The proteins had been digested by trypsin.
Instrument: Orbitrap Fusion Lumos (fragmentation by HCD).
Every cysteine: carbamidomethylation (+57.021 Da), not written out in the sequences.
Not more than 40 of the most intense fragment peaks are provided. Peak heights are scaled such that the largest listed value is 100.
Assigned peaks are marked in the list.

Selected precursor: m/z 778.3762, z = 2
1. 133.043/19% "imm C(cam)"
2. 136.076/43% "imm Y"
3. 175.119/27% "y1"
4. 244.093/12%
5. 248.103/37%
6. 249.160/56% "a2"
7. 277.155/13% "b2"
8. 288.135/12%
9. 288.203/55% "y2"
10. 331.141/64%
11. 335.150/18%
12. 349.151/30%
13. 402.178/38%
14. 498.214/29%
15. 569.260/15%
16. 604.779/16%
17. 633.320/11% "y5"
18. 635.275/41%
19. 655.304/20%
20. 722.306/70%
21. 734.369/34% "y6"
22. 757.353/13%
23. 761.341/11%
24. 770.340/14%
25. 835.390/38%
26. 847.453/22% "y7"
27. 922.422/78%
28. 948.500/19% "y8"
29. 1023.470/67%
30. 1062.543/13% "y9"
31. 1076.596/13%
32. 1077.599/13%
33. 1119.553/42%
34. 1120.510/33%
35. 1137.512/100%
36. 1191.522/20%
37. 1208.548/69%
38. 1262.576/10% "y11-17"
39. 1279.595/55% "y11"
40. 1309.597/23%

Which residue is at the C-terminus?
Arginine, i.e. R.

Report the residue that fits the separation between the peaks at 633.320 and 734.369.
They sit 101.049 apart, and that matches threonine (T) (residue mass 101.048).

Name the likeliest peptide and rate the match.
{"YICGNTLTETDIR": "confident, 99%"}

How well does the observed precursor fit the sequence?
The error is +2.0 ppm, given a calculated m/z of 778.3747.

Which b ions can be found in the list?
b2.

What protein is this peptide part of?
(thale cress) hypothetical protein (AT9943_LOCUS16128, A0A7G2EZL9), residues 1599 to 1611; number of other genes with the same peptide: 5.